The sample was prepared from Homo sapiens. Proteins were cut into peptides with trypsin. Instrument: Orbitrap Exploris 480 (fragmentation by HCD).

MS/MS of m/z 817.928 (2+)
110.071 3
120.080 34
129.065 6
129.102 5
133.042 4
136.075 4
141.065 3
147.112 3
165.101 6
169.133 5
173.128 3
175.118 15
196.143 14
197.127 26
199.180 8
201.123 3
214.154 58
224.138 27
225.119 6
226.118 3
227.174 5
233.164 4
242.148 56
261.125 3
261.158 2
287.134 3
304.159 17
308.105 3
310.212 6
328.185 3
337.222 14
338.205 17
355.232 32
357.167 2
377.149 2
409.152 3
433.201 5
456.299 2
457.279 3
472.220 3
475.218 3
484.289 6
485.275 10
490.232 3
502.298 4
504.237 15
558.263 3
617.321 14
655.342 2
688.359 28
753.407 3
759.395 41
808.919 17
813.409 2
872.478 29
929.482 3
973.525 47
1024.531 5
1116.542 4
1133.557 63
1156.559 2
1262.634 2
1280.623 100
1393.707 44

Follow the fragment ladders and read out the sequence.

The precursor is at m/z 817.928, its charge is 2+, and its neutral mass is 1633.841 Da.

y ladder from the C-terminus, baseline water + proton = 19.018:
y1 175.118: +156.100 = R
y2 304.159: +129.041 = E
y3 433.201: +129.042 = E
y4 504.237: +71.036 = A
y5 617.321: +113.084 = L/I
y6 688.359: +71.038 = A
y7 759.395: +71.036 = A
y8 872.478: +113.083 = L/I
y9 973.525: +101.047 = T
y10 1133.557: +160.032 = C(+57.02)
y11 1280.623: +147.066 = F
y12 1393.707: +113.084 = L/I
What is left from the last y ion to MH+: 241.14 = a gap consistent with L/I + Q

b series | from N-terminus | start H+ (1.007):
b2 242.148: +241.141 = a gap consistent with L/I + Q
b3 355.232: +113.084 = L/I
b4 502.298: +147.066 = F

From these steps alone: [gap 241.141]LFC[Carbamidomethyl]TLAALAEER. L = Leu or Ile.

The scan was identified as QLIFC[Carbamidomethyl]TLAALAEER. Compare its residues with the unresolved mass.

QL accounts for the 241.141 gap (calc. 241.143).
Whole peptide: calculated 1633.850 Da, measured 1633.841.

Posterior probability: 0.99
Peak assignments:
120.08	imm. F
133.04	imm. C(cam)
175.12	y1
199.18	internal LI-CO
214.15	a2
224.14	b2-H2O
225.12	b2-NH3
227.17	internal LI
233.16	internal IF-CO
242.15	b2
261.16	internal IF
287.13	y2-NH3
304.16	y2
308.11	internal FC[Carbamidomethyl]
337.22	b3-H2O
338.21	b3-NH3
355.23	b3
409.15	internal FC[Carbamidomethyl]T
433.20	y3
484.29	b4-H2O
485.28	b4-NH3
502.30	b4
504.24	y4
617.32	y5
688.36	y6
759.40	y7
808.92	parent-H2O^2+
872.48	y8
929.48	b8-H2O
973.53	y9
1133.56	y10
1280.62	y11
1393.71	y12